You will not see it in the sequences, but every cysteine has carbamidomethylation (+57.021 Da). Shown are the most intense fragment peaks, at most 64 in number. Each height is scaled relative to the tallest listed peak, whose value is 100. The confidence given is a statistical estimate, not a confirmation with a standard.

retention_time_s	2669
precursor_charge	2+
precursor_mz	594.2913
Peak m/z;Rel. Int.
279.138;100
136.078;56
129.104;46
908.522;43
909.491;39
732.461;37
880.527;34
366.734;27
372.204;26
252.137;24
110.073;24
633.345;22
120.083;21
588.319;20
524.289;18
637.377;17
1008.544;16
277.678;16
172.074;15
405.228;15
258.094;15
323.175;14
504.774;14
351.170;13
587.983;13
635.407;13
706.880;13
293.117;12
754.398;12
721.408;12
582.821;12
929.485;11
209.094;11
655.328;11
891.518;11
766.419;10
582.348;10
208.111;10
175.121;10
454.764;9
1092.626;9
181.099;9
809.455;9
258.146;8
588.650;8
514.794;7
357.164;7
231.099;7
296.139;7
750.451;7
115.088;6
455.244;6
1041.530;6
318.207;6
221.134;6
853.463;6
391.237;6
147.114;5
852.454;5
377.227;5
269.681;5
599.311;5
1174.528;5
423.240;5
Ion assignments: imm. F (120.083), imm. Y (136.078), y1 (175.121), a2 (231.099), y3-H2O (405.228), y3 (423.240), y4 (524.289), y5 (637.377), y6 (766.419), y7 (929.485)
Leading candidate: EEYEITTFR [0.99]
Modifications: none
Formula: C53H78N12O19
Backbone bonds with an ion: 6 of 8
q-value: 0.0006
Source protein: CCA-adding enzyme (cca, A0AAW9JY30)
Location: 78-86
Observed mass: 1186.568 Da

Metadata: Conditions of this sample: material: bacterial cells; medium: meat simulation medium; time: exponential growth phase. Enzyme used for proteolysis: trypsin. Run on Q Exactive HF-X, fragmented with HCD.